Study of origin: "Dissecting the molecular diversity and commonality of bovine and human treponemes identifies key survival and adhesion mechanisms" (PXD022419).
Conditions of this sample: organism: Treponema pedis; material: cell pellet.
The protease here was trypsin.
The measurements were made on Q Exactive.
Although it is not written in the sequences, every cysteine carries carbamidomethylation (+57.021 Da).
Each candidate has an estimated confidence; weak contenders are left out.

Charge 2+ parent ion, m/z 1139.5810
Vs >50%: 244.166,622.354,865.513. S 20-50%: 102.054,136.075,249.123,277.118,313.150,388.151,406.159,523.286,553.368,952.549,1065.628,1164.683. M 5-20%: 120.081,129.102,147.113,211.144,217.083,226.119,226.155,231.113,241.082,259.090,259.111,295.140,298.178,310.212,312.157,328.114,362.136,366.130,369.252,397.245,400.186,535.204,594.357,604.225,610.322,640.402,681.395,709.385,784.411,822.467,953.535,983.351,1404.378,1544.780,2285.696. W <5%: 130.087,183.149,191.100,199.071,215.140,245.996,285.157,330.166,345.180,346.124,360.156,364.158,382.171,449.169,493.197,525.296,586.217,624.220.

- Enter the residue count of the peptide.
  21 residues.

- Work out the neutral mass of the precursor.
  From (m/z − 1.00728) × 2 we get 2277.147 Da.

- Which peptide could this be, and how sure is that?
  EFEESYDTLVLSPGASPLVPK
P(correct): 0.99

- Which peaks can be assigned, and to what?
  147.113,y1
244.166,y2
553.368,y5
640.402,y6
865.513,y9
952.549,y10
1065.628,y11
277.118,b2
406.159,b3
535.204,b4
129.102,y1-H2O
130.087,y1-NH3
226.155,y2-H2O
259.111,b2-H2O
388.151,b3-H2O
604.225,b5-H2O
102.054,a1
249.123,a2
183.149,internal PL-CO
199.071,internal ES-H2O
211.144,internal PL
215.140,internal TL
217.083,internal ES
226.119,internal PGA
241.082,internal EE-H2O
259.090,internal EE
298.178,internal LSP
310.212,internal PLV
312.157,internal DTL-H2O
313.150,internal SPGA
328.114,internal EES-H2O
330.166,internal DTL
346.124,internal EES
366.130,internal SYD
397.245,internal VLSP
523.286,internal PGASPL
120.081,imm F
136.075,imm Y

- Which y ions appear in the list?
  y1, y2, y5, y6, y9, y10 and y11.